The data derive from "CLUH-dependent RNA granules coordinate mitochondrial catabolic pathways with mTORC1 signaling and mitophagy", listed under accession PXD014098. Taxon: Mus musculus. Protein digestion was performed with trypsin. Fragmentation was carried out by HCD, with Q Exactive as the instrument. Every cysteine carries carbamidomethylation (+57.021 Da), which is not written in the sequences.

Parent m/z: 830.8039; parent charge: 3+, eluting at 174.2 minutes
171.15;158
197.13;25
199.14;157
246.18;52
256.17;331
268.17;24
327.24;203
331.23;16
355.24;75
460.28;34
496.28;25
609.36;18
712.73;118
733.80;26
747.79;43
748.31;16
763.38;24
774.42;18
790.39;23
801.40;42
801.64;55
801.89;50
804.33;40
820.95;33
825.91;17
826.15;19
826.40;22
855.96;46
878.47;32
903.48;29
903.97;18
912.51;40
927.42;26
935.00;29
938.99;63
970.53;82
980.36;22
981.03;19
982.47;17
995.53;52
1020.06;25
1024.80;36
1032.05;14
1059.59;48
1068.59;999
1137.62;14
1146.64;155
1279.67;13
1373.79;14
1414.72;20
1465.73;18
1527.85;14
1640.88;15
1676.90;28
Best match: VVGVPVALDLITSGRHISTDEALK (99%)
PTMs: none | Calculated monoisotopic mass: 2489.3853 Da | Precursor mass error: +1.8 ppm | Backbone bonds with an ion: 12 of 23 | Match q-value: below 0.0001 | Species: Mus musculus
Peaks accounted for:
y3: 331.23
y4: 460.28
y7: 763.38
y13: 1414.72
y15: 1640.88
y15++: 820.95
y16++: 878.47
y17++: 935.00
y18++: 970.53
y19++: 1020.06
y20++: 1068.59
y22++: 1146.64
b2: 199.14
b3: 256.17
b4: 355.24
y20-H2O++: 1059.59
y22-H2O++: 1137.62
a2: 171.15
a4: 327.24
internal VP: 197.13
internal PVA: 268.17
internal PVALD: 496.28
internal PVALDL: 609.36